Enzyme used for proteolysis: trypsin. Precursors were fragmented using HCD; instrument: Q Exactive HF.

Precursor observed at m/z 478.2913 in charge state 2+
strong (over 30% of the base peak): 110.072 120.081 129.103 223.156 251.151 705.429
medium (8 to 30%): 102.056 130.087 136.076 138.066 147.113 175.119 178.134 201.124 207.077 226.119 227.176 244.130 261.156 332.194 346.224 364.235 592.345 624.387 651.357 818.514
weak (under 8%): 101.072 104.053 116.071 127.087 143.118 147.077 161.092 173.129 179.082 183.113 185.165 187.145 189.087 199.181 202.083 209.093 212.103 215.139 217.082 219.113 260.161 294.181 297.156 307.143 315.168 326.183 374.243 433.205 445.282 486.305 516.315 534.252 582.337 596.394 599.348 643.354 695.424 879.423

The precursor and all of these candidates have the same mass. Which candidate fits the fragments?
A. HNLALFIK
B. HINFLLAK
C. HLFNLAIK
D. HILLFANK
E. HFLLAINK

The answer is D.

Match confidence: 0.99
Fragment matches: 147.11 = y1+, 261.16 = y2+, 332.19 = y3+, 592.35 = y5+, 705.43 = y6+, 818.51 = y7+, 251.15 = b2+, 364.24 = b3+, 624.39 = b5+, 695.42 = b6+, 129.10 = y1-H2O+, 130.09 = y1-NH3+, 244.13 = y2-NH3+, 315.17 = y3-NH3+, 346.22 = b3-H2O+, 223.16 = a2+, 596.39 = a5+, 199.18 = internal IL-CO, 219.11 = internal FA, 227.18 = internal IL, 374.24 = internal LLF, 445.28 = internal LLFA, 110.07 = Imm-H, 120.08 = Imm-F